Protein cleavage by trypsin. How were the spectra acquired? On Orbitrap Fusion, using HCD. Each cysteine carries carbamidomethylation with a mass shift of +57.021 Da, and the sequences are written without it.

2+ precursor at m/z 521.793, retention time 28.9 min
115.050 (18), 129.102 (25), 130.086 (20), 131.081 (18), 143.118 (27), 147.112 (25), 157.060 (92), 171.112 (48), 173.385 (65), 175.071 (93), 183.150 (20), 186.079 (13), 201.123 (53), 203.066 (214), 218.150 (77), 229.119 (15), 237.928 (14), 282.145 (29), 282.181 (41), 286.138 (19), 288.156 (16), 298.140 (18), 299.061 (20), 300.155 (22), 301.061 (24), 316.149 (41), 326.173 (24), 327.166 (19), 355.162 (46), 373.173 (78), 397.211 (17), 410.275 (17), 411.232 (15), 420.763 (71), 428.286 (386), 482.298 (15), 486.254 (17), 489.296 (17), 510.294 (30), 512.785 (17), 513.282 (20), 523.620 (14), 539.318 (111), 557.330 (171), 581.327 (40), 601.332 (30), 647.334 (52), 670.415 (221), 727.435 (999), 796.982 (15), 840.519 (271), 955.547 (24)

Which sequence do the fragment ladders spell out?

The 2+ precursor ion, m/z 521.793, has neutral mass 1041.571 Da.

y ladder from the C-terminus, baseline water + proton = 19.018:
y1 147.112: +128.094 = K
y2 218.150: +71.038 = A
y4 428.286: +210.136 = a gap (could be L/I + P, in either order)
y5 557.330: +129.044 = E
y6 670.415: +113.085 = L/I
y7 727.435: +57.020 = G
y8 840.519: +113.084 = L/I
y9 955.547: +115.028 = D
Delta (MH+ - last y): 87.03 = S

b-ion ladder, read starting at the N-terminus, from a single proton (1.007):
b2 203.066: +202.059 = a gap (could be A + M, or D + S, in either order)
b3 316.149: +113.083 = L/I
b4 373.173: +57.024 = G
b5 486.254: +113.081 = L/I

Result: SDLGLE(210.136 Da)AK, incomplete where a mass is shown. Any L could be I.

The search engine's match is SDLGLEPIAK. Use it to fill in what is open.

Gap 210.136 -> PI (210.137)
The peptide's calculated mass is 1041.571 Da.

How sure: 0.99
Annotation: y1-H2O = 129.102 | y1-NH3 = 130.086 | internal-LG-CO = 143.118 | y1 = 147.112 | internal-LG = 171.112 | a2 = 175.071 | y2-NH3 = 201.123 | b2 = 203.066 | y2 = 218.150 | internal-DL = 229.119 | internal-GLE-H2O = 282.145 | internal-PIA = 282.181 | internal-DLG = 286.138 | a3 = 288.156 | b3-H2O = 298.140 | internal-GLE = 300.155 | b3 = 316.149 | b4-H2O = 355.162 | b4 = 373.173 | internal-GLEP = 397.211 | y4-H2O = 410.275 | y8²⁺ = 420.763 | y4 = 428.286 | b5 = 486.254 | prec-H2O²⁺ = 512.785 | prec-NH3²⁺ = 513.282 | y5-H2O = 539.318 | y5 = 557.330 | y6 = 670.415 | y7 = 727.435 | y8 = 840.519 | y9 = 955.547